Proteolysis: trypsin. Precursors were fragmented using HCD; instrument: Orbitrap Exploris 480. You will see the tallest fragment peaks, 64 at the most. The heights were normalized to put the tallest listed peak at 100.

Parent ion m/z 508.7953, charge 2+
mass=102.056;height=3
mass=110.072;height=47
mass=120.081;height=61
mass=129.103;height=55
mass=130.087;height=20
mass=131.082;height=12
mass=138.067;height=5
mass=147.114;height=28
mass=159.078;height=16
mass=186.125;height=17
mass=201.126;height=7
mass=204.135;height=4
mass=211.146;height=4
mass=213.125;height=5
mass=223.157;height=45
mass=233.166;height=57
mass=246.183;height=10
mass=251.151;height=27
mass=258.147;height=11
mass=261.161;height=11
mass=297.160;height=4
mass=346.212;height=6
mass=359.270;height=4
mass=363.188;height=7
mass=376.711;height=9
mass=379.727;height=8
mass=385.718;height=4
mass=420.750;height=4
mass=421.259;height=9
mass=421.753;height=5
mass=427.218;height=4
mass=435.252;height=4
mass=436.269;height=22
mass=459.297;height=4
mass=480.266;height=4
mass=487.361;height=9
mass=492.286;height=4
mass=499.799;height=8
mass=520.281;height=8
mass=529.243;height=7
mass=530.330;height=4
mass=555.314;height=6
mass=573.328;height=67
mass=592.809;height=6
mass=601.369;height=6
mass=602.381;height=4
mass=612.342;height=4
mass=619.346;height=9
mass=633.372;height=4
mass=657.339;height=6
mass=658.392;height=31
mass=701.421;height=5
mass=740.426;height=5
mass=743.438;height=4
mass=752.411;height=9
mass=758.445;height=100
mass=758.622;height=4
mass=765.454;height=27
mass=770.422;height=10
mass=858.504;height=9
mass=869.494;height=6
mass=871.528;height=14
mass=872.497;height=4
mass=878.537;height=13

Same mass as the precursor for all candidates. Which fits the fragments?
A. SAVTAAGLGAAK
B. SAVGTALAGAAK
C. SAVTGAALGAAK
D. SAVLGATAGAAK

The answer is SAVTGAALGAAK, option C.

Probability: 0.99
Fragment annotation:
y1-18 129.10
y8 658.39
y1 147.11
y1-17 130.09
b2 159.08
a2 131.08
b3 258.15
y10 858.50
y2-17 201.13
y4 346.21
y7 601.37
y5 459.30
y6 530.33
y10-18^2 420.75